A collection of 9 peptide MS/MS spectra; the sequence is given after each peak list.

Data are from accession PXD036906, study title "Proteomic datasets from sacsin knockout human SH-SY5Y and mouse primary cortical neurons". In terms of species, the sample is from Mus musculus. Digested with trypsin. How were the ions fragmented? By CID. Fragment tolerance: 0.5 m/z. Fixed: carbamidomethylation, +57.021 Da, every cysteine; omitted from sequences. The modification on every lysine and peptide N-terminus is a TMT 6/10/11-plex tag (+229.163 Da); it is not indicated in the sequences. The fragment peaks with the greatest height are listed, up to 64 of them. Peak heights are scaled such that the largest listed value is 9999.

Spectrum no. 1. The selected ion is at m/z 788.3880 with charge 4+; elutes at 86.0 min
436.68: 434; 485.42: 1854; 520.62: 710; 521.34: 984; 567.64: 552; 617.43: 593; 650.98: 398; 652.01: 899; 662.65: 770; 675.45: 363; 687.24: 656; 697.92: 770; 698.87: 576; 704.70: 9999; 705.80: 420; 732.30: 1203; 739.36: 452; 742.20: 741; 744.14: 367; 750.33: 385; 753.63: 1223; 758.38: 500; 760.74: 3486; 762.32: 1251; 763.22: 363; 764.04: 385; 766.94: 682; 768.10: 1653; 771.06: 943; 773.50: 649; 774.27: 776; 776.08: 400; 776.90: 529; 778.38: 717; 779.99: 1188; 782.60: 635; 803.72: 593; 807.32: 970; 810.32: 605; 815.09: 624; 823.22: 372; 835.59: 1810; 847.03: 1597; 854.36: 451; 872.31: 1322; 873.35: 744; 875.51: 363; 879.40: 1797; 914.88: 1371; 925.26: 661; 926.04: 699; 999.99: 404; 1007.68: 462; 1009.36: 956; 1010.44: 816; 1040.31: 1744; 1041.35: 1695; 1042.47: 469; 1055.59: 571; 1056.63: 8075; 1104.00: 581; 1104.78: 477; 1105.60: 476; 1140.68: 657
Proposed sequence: AQEADAGPAPWASGPNAACELVLTTMHR
Estimated confidence: 90%
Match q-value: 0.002
Peak annotations: 485.42 (b8^2), 704.70 (y19^3), 760.74 (y21^3 or b14-H2O^2), 807.32 (y14^2), 835.59 (y15^2), 872.31 (b7), 873.35 (b7+i), 879.40 (y16^2), 914.88 (y17^2), 1007.68 (y18^2), 1040.31 (b9)

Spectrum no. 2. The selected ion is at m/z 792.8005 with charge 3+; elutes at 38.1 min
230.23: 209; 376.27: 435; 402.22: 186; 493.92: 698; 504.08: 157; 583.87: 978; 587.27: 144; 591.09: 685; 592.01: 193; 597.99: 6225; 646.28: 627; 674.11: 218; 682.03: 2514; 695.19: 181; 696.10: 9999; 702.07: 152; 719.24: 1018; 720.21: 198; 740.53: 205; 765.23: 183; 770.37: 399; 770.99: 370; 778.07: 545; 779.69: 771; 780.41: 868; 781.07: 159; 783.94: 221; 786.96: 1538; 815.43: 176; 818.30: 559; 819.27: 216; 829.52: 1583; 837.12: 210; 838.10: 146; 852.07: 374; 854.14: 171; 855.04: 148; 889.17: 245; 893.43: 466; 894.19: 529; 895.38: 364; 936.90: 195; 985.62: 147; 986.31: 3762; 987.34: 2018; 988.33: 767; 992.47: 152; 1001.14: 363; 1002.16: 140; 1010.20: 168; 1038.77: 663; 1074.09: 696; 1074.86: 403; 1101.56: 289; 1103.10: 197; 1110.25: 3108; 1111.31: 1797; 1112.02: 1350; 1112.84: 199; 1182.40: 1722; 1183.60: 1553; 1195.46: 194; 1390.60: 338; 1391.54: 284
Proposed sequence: ATGQSYKPVPAVQSQK
Estimated confidence: 99%
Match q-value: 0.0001
Peak annotations: 504.08 (y2), 591.09 (y3), 592.01 (y3+i), 597.99 (b7^2), 646.28 (b8^2), 674.11 (b5), 696.10 (b9^2), 719.24 (y4), 720.21 (y4+i), 770.37 (y10^2), 780.41 (b11^2), 786.96 (p-H2O^3), 818.30 (y5), 829.52 (b12^2), 837.12 (b6), 838.10 (b6+i), 852.07 (y11^2), 889.17 (y6), 893.43 (b13^2), 986.31 (y7), 987.34 (y7+i), 1001.14 (b15^2), 1182.40 (y9), 1390.60 (b9), 1391.54 (b9+i)

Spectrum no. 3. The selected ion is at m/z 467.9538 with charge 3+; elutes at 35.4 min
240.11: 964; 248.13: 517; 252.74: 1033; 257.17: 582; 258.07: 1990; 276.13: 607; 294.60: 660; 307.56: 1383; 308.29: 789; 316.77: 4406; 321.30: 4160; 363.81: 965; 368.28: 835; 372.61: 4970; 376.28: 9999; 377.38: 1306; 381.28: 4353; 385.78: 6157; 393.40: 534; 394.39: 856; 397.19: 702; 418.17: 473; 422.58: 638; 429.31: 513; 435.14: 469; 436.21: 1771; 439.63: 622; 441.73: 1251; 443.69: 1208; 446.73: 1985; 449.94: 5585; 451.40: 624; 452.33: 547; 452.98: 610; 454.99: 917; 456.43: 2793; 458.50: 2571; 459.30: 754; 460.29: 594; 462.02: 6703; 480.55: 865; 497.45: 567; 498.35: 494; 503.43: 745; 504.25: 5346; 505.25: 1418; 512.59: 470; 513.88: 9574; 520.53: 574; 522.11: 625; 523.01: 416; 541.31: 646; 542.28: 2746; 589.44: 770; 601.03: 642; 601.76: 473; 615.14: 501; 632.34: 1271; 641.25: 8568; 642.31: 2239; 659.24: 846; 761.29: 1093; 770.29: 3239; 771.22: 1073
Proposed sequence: AQLVEQQK
Estimated confidence: 98%
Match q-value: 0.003
Peak annotations: 252.74 (y2^2), 316.77 (y3^2), 321.30 (b4^2), 376.28 (y1), 377.38 (y1+i), 381.28 (y4^2), 385.78 (b5^2), 429.31 (b2), 449.94 (b6^2), 462.02 (p-H2O^3), 504.25 (y2), 505.25 (y2+i), 513.88 (b7^2), 542.28 (b3), 632.34 (y3), 641.25 (b4), 642.31 (b4+i), 761.29 (y4), 770.29 (b5), 771.22 (b5+i)

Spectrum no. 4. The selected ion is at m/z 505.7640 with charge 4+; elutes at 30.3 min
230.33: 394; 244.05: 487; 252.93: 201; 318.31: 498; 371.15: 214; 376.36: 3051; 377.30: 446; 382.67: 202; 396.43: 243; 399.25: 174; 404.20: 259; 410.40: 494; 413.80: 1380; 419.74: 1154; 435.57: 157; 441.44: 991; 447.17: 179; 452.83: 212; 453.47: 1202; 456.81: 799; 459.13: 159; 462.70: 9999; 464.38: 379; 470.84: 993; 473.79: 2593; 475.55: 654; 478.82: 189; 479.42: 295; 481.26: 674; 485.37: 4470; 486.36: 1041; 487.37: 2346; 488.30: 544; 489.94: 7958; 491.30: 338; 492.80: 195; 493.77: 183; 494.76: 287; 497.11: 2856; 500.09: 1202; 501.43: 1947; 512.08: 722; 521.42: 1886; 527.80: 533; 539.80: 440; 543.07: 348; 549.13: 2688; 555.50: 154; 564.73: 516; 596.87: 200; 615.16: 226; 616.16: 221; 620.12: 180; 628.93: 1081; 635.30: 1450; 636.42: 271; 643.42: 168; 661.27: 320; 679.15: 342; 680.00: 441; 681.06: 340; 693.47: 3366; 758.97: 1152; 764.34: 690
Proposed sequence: RM(ox)EELHSQEMQK
Estimated confidence: 99%
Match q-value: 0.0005
Peak annotations: 376.36 (y1), 377.30 (y1+i), 419.74 (b8^3), 462.70 (b9^3), 489.94 (y6^2), 501.43 (p-H2O^4), 521.42 (b6^2), 549.13 (b11^3), 564.73 (b7^2), 628.93 (b8^2), 635.30 (y3), 636.42 (y3+i), 680.00 (y9^2), 693.47 (b9^2), 758.97 (b10^2), 764.34 (y4)

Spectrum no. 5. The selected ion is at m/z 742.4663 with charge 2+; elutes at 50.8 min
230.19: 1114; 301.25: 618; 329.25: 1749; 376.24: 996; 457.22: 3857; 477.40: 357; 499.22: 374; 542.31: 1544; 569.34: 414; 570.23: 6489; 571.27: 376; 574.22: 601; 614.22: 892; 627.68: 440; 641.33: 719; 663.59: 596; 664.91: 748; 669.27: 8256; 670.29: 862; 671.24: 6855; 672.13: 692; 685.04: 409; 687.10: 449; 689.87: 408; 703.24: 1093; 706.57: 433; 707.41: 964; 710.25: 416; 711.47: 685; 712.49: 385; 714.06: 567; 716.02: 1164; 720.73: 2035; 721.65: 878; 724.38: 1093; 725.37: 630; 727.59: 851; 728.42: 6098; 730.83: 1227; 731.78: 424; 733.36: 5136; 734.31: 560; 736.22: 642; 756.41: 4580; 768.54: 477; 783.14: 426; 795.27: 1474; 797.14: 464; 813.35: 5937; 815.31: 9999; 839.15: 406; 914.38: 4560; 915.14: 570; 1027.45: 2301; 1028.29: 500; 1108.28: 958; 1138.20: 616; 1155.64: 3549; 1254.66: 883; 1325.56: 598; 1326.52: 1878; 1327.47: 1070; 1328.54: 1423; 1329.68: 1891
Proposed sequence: VQLVSGPPTK
Estimated confidence: 99%
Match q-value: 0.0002
Peak annotations: 301.25 (a1), 329.25 (b1), 376.24 (y1), 457.22 (b2), 542.31 (a3), 570.23 (b3), 571.27 (b3+i), 574.22 (y3), 641.33 (a4), 669.27 (b4), 670.29 (b4+i), 671.24 (y4), 672.13 (y4+i), 710.25 (y5-H2O), 728.42 (y5), 733.36 (p-H2O^2), 756.41 (b5), 795.27 (b6-H2O), 813.35 (b6), 815.31 (y6), 914.38 (y7), 1027.45 (y8), 1028.29 (y8+i), 1155.64 (y9)

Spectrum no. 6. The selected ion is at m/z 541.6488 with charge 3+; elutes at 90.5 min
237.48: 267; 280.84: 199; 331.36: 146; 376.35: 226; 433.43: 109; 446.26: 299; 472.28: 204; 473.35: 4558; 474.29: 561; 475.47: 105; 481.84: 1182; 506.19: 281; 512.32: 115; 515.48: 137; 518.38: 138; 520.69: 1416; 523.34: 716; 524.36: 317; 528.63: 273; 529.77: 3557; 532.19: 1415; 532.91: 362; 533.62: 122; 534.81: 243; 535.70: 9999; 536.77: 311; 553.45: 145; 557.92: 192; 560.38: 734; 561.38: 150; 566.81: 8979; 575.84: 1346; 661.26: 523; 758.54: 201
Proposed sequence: WYIQAATSPK
Estimated confidence: 90%
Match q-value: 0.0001
Peak annotations: 237.48 (y2^2), 376.35 (y1), 446.26 (b5^2), 473.35 (y2), 474.29 (y2+i), 481.84 (b6^2), 532.19 (b7^2), 535.70 (p-H2O^3), 560.38 (y3), 561.38 (y3+i), 566.81 (b8-H2O^2), 575.84 (b8^2), 661.26 (y4)

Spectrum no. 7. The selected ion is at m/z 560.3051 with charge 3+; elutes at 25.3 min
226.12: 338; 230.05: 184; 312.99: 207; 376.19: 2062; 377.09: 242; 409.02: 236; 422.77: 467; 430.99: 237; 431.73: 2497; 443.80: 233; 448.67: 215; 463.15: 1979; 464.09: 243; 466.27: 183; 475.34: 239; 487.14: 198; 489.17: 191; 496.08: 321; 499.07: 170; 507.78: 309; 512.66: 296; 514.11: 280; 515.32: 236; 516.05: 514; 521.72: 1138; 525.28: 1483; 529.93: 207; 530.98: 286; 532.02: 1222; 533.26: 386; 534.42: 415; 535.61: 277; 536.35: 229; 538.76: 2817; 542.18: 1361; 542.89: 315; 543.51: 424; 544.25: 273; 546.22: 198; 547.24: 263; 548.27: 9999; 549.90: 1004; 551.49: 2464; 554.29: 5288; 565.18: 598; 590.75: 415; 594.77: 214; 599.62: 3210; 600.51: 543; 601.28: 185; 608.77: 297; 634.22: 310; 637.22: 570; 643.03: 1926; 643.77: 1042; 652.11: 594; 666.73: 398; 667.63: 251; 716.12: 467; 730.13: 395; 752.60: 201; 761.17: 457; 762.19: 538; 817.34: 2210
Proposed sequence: SVAGADSPQSSSK
Estimated confidence: 99%
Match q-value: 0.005
Peak annotations: 376.19 (y1), 377.09 (y1+i), 431.73 (y6^2), 463.15 (y2), 464.09 (y2+i), 487.14 (b3), 521.72 (b9^2), 544.25 (b4), 554.29 (p-H2O^3), 565.18 (b10^2), 599.62 (b11-H2O^2), 637.22 (y4), 817.34 (b7)

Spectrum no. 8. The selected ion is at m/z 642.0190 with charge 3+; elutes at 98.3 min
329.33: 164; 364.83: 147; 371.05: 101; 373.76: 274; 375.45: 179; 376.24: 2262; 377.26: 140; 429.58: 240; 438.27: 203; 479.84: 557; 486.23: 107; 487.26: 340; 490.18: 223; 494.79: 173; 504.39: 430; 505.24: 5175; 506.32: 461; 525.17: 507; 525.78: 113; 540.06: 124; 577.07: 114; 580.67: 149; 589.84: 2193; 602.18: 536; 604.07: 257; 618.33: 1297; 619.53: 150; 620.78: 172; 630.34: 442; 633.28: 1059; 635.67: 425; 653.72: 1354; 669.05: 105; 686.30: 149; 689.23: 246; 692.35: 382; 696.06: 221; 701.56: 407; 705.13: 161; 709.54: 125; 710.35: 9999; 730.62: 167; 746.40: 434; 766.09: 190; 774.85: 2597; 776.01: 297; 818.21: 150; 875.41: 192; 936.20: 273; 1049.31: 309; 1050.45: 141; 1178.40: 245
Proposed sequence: VSSVSSCLEQLEK
Estimated confidence: 99%
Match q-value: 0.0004
Peak annotations: 373.76 (y4^2), 376.24 (y1), 377.26 (y1+i), 438.27 (y5^2), 487.26 (y2-H2O), 505.24 (y2), 506.32 (y2+i), 525.17 (b8^2), 589.84 (b9^2), 602.18 (b4), 618.33 (y3 or y8^2), 653.72 (b10^2), 689.23 (b5), 710.35 (b11^2), 746.40 (y4), 774.85 (b12^2), 936.20 (b7), 1049.31 (b8), 1050.45 (b8+i), 1178.40 (b9)

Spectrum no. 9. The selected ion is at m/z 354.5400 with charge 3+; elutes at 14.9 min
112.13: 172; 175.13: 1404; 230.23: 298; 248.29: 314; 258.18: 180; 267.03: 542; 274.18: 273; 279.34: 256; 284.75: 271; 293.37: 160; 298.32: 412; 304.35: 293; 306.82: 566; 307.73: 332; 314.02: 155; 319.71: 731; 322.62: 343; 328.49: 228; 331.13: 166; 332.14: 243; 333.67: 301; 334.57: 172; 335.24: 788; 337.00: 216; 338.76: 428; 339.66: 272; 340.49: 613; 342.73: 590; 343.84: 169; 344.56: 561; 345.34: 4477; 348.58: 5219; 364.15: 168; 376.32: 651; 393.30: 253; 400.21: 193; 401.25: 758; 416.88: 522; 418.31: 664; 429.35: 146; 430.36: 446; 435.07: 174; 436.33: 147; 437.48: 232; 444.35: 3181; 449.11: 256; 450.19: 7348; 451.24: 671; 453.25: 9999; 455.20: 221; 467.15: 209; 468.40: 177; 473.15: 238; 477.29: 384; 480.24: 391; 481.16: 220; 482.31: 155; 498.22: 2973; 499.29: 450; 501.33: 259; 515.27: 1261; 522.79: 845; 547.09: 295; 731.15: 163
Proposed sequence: YGPPSRR
Estimated confidence: 99%
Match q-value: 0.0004
Peak annotations: 175.13 (y1), 306.82 (y5^2), 335.24 (y6^2), 348.58 (p-H2O^3), 393.30 (b1), 418.31 (y3), 444.35 (b6^2), 450.19 (b2), 451.24 (b2+i), 498.22 (y4-NH3), 499.29 (y4-NH3+i), 515.27 (y4)